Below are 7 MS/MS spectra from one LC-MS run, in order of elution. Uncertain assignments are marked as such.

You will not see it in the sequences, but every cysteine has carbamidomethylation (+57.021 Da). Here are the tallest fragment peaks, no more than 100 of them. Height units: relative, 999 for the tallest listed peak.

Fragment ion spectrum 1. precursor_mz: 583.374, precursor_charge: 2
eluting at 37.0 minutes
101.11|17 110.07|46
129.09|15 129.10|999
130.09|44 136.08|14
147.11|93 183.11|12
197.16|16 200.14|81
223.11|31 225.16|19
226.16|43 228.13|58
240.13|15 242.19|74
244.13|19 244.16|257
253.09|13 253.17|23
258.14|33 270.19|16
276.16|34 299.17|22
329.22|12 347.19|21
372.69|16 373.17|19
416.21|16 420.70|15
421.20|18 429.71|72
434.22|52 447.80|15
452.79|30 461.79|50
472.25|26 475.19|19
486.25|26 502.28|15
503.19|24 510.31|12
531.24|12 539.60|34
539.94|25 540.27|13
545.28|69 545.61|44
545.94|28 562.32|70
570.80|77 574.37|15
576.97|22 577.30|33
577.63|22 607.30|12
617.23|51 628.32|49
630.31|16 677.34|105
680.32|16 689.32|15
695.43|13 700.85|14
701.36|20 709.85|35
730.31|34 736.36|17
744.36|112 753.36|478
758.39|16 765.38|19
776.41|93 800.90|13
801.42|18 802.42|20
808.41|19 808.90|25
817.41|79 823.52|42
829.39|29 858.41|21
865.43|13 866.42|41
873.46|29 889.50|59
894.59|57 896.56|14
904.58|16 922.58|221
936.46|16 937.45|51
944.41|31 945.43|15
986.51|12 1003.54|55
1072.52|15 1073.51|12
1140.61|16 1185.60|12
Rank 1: LRPITNKVPK (prob. 0.99)
Assignments: 147.11 = y_1 | 244.16 = y_2 | 896.56 = y_8 | 270.19 = b_2 | 695.43 = b_6 | 823.52 = b_7 | 922.58 = b_8 | 461.79 = b_8^2 | 510.31 = b_9^2 | 129.10 = y_1-H2O | 130.09 = y_1-NH3 | 226.16 = y_2-H2O | 253.17 = b_2-NH3 | 904.58 = b_8-H2O | 452.79 = b_8-H2O^2 | 894.59 = a_8 | 574.37 = prec-H2O^2 | 101.11 = imm. K
Looks chimeric with: LKSYDHNLVDKSAEK, charge 3, m/z 582.97; its peaks: 242.19 = b_2 | 276.16 = y_2 | 329.22 = b_3 | 347.19 = y_3 | 434.22 = y_4 | 562.32 = y_5 | 677.34 = y_6 | 744.36 = b_6 | 776.41 = y_7 | 858.41 = b_7 | 889.50 = y_8 | 1003.54 = y_9 | 1185.60 = b_10

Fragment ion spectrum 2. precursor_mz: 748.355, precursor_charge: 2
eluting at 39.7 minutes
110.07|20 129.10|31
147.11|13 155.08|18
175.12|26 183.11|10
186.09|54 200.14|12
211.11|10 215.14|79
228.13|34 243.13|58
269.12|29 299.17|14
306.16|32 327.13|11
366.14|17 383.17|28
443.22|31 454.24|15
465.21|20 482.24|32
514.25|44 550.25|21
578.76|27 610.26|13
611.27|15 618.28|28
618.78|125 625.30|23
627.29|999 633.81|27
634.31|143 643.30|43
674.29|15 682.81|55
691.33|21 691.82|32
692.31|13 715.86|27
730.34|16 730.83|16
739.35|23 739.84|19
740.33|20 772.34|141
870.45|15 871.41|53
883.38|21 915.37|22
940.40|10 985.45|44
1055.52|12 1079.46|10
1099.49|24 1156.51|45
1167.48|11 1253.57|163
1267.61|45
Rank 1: IEPGNNVEEAHMR (prob. 0.99)
Assignments: 175.12 = y_1 | 306.16 = y_2 | 443.22 = y_3 | 514.25 = y_4 | 643.30 = y_5 | 772.34 = y_6 | 871.41 = y_7 | 985.45 = y_8 | 1099.49 = y_9 | 550.25 = y_9^2 | 1156.51 = y_10 | 578.76 = y_10^2 | 1253.57 = y_11 | 627.29 = y_11^2 | 243.13 = b_2 | 625.30 = b_6 | 618.28 = y_11-H2O^2 | 618.78 = y_11-NH3^2 | 682.81 = y_12-H2O^2 | 215.14 = a_2 | 739.35 = prec-H2O^2 | 739.84 = prec-NH3^2 | 155.08 = internal PG | 269.12 = internal PGN | 383.17 = internal PGNN | 482.24 = internal PGNNV | 611.27 = internal PGNNVE | 110.07 = imm. H

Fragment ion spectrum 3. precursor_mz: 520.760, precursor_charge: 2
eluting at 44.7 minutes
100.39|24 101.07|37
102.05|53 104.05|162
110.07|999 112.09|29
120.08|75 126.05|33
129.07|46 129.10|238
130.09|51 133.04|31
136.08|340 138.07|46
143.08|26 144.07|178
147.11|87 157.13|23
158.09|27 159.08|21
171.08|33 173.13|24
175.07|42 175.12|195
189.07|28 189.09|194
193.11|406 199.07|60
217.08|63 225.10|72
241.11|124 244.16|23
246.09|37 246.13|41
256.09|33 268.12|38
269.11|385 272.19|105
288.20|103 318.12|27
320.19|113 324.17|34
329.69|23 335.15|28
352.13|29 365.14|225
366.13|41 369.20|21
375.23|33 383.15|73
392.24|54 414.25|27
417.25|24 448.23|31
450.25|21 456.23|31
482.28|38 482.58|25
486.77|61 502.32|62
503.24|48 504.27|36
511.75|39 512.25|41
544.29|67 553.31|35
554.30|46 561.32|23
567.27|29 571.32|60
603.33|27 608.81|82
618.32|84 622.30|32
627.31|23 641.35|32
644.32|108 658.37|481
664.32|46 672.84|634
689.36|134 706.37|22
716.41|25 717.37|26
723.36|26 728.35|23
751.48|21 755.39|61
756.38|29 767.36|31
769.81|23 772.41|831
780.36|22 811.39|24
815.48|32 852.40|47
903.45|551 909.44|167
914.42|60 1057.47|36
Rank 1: HMNPLLCR (prob. 0.99)
Assignments: 175.12 = y_1 | 335.15 = y_2 | 448.23 = y_3 | 561.32 = y_4 | 658.37 = y_5 | 329.69 = y_5^2 | 772.41 = y_6 | 903.45 = y_7 | 269.11 = b_2 | 383.15 = b_3 | 706.37 = b_6 | 158.09 = y_1-NH3 | 318.12 = y_2-NH3 | 544.29 = y_4-NH3 | 641.35 = y_5-NH3 | 755.39 = y_6-NH3 | 365.14 = b_3-H2O | 241.11 = a_2 | 511.75 = prec-H2O^2 | 512.25 = prec-NH3^2 | 246.09 = internal MN | 104.05 = imm. M | 110.07 = imm. H | 112.09 = imm. R-NH3 | 133.04 = imm. C(cam)

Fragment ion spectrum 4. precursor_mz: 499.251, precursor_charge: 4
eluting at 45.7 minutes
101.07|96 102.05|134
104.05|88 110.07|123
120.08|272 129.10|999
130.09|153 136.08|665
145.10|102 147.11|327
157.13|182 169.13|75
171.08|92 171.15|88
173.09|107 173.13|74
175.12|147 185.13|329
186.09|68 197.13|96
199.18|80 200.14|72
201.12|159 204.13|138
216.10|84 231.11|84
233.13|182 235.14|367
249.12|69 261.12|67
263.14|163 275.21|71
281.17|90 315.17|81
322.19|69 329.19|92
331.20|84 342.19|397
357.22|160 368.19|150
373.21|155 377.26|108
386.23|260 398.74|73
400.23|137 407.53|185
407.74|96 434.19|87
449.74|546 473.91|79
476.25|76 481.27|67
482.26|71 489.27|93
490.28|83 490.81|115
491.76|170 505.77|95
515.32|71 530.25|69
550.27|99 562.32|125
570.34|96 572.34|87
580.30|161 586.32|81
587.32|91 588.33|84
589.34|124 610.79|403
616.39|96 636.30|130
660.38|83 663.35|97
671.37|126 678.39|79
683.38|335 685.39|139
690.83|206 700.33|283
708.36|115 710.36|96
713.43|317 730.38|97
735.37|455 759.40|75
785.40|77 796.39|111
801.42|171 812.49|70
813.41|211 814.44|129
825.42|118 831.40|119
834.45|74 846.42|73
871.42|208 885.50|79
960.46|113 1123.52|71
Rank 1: AKEFIANPYNDETKPEK (prob. 0.99)
Assignments: 147.11 = y_1 | 373.21 = y_3 | 846.42 = y_7 | 960.46 = y_8 | 1123.52 = y_9 | 610.79 = y_10^2 | 407.53 = y_10^3 | 200.14 = b_2 | 476.25 = b_4 | 589.34 = b_5 | 660.38 = b_6 | 129.10 = y_1-H2O | 130.09 = y_1-NH3 | 102.05 = imm. E | 120.08 = imm. F | 136.08 = imm. Y

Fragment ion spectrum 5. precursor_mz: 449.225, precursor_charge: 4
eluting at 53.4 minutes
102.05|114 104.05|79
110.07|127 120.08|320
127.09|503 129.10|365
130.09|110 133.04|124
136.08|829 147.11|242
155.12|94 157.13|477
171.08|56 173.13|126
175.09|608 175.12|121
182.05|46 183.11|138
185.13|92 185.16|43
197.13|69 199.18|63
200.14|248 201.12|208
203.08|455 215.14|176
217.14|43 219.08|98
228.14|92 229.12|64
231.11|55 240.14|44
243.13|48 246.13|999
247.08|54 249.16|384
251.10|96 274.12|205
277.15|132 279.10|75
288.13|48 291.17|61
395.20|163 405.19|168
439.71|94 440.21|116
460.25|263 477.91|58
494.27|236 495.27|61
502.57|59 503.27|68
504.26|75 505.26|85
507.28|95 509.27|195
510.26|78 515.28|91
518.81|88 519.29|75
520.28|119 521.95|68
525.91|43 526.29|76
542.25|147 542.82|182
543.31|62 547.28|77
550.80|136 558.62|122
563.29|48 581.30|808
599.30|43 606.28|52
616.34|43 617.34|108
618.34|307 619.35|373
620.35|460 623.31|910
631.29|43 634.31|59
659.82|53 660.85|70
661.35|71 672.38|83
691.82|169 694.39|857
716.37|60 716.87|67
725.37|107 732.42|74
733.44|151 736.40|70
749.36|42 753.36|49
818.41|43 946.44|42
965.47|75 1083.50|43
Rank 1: ALNLDAIHDTVHEM[Oxidation]AK (prob. 0.90)
Assignments: 147.11 = y_1 | 631.29 = y_5 | 946.44 = y_8 | 1083.50 = y_9 | 542.25 = y_9^2 | 634.31 = y_11^2 | 691.82 = y_12^2 | 185.13 = b_2 | 129.10 = y_1-H2O | 130.09 = y_1-NH3 | 200.14 = y_2-H2O | 201.12 = y_2-NH3 | 659.82 = y_12-CH4SO^2 | 509.27 = b_5-H2O | 510.26 = b_5-NH3 | 581.30 = b_6-NH3 | 694.39 = b_7-NH3 | 157.13 = a_2 | 102.05 = imm. E | 104.05 = imm. M | 110.07 = imm. H

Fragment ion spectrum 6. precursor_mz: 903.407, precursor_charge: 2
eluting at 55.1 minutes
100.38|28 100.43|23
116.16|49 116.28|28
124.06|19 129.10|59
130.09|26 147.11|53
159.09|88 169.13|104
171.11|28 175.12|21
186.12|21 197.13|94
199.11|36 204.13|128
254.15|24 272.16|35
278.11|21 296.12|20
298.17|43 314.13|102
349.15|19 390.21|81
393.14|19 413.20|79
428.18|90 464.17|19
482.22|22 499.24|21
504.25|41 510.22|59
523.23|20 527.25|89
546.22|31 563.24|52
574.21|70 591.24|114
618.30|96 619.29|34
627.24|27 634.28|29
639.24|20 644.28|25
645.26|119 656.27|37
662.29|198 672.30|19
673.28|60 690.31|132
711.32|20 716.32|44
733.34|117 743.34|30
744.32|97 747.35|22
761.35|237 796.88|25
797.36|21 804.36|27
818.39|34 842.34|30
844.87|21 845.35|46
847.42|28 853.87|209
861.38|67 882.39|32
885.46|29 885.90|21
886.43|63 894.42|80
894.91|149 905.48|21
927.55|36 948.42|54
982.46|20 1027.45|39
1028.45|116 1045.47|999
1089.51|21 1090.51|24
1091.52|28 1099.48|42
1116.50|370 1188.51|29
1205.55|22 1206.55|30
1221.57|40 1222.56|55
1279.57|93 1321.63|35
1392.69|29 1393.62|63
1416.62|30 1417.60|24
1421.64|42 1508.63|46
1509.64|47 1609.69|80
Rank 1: VPTDNYAPSGADNNWGK (prob. 0.99)
Assignments: 147.11 = y_1 | 204.13 = y_2 | 390.21 = y_3 | 504.25 = y_4 | 618.30 = y_5 | 804.36 = y_7 | 861.38 = y_8 | 948.42 = y_9 | 1045.47 = y_10 | 523.23 = y_10^2 | 1116.50 = y_11 | 1279.57 = y_12 | 1393.62 = y_13 | 1508.63 = y_14 | 1609.69 = y_15 | 853.87 = y_16^2 | 197.13 = b_2 | 298.17 = b_3 | 413.20 = b_4 | 527.25 = b_5 | 690.31 = b_6 | 761.35 = b_7 | 1188.51 = b_12 | 129.10 = y_1-H2O | 130.09 = y_1-NH3 | 186.12 = y_2-H2O | 1027.45 = y_10-H2O | 1028.45 = y_10-NH3 | 1099.48 = y_11-NH3 | 844.87 = y_16-H2O^2 | 845.35 = y_16-NH3^2 | 510.22 = b_5-NH3 | 672.30 = b_6-H2O | 673.28 = b_6-NH3 | 743.34 = b_7-H2O | 744.32 = b_7-NH3 | 169.13 = a_2 | 171.11 = internal PT-CO | 199.11 = internal PT | 278.11 = internal NY | 296.12 = internal PTD-H2O | 314.13 = internal PTD | 349.15 = internal NYA | 393.14 = internal DNY | 428.18 = internal PTDN | 464.17 = internal DNYA | 591.24 = internal PTDNY | 159.09 = imm. W | 1509.64 = y_14 M+1

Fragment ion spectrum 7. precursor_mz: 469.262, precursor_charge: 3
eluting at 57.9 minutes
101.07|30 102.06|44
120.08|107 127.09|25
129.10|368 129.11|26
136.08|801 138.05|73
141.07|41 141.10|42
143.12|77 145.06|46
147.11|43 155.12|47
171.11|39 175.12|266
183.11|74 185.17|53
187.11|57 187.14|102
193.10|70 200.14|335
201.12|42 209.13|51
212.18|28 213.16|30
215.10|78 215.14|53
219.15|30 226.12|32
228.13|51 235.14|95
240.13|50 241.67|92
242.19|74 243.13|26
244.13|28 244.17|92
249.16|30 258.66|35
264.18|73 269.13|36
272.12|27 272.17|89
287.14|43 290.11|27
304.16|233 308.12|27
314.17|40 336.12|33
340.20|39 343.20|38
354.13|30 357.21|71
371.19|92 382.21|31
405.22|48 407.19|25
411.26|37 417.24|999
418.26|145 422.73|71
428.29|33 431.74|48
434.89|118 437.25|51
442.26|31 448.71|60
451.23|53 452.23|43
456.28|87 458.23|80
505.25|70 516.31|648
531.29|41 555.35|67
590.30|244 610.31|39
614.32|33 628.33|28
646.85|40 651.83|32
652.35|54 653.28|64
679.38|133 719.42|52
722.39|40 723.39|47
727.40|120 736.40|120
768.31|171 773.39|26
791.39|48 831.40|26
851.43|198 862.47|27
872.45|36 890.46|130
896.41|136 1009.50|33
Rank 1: DAKIDAIYVELR (prob. 0.70); else DAKIDAIYVLER (prob. 0.10)
The order of two neighbouring residues is in doubt.
Assignments (best match): 175.12 = y_1 | 417.24 = y_3 | 209.13 = y_3^2 | 516.31 = y_4 | 258.66 = y_4^2 | 679.38 = y_5 | 340.20 = y_5^2 | 614.32 = b_6 | 727.40 = b_7 | 890.46 = b_8 | 872.45 = b_8-H2O | 862.47 = a_8 | 357.21 = internal KID | 102.06 = imm. E | 129.11 = imm. R | 136.08 = imm. Y
Looks chimeric with: NIGIIKDSDFER, charge 3, m/z 469.58; its peaks: 228.13 = b_2 | 304.16 = y_2 | 451.23 = y_3 | 768.31 = y_6 | 896.41 = y_7 | 1009.50 = y_8

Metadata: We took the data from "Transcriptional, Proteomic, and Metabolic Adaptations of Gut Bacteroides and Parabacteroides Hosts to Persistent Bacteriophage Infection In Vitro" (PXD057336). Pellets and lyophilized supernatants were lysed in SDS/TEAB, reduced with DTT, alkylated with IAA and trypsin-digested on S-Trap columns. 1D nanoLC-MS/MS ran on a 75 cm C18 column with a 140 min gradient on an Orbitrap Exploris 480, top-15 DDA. The digestion used trypsin. Run on Orbitrap Exploris 480, fragmented with HCD.